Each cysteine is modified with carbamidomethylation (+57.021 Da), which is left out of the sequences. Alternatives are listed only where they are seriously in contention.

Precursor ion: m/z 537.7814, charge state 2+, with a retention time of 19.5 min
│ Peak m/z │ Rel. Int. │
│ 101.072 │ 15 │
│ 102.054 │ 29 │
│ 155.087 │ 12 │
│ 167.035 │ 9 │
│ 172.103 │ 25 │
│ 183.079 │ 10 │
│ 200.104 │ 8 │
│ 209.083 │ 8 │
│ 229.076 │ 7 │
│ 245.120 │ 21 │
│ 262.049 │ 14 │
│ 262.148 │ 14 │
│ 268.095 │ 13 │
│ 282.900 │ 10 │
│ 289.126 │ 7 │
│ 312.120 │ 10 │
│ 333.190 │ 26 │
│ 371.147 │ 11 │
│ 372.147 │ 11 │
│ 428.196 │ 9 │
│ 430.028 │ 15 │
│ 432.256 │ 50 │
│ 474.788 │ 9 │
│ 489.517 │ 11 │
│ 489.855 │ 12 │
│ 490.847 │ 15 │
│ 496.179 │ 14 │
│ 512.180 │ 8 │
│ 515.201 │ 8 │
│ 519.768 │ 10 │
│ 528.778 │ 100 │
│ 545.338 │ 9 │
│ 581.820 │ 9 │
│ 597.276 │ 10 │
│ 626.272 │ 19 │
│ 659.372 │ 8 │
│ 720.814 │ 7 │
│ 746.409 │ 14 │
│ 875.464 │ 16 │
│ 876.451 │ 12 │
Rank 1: QAESNIVASR, 0.99
Formula: C43H75N15O17; Monoisotopic mass: 1073.5465 Da; Bonds covered: 7 of 9; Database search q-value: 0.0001; From protein: PGF-CTERM sorting domain-containing protein (HFX_2555, I3R7M6); Residues: 208-217; Species: Haloferax mediterranei; Measured neutral mass: 1073.548 Da; Order not fixed by the main ion series: Q1-A2, S9-R10
Peaks accounted for:
528.778  parent-18^2
432.256  y4
102.054  imm. E
333.190  y3
245.120  y2-17
626.272  b6-17
875.464  y8
101.072  a1
746.409  y7
262.148  y2
312.120  b3-17
183.079  b2-17
545.338  y5
659.372  y6
200.104  b2

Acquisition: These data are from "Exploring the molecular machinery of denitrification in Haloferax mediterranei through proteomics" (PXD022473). The sample was sourced from Haloferax mediterranei ATCC 33500. The sample: strain: R-4 (ATCC 33500); material: membrane fraction (detergent micelles); genotype: wild type; treatment: anaerobic with 50 mM nitrate (denitrifying); time: 6 days anaerobic incubation; medium: 20% salt water with 0.5% yeast extract; extract: Triton X-100 solubilised membrane proteins; method: reversed-phase peptide LC, positive ESI QTOF, Auto MS/MS. Proteolysis was carried out with trypsin. Fragmentation method: CID.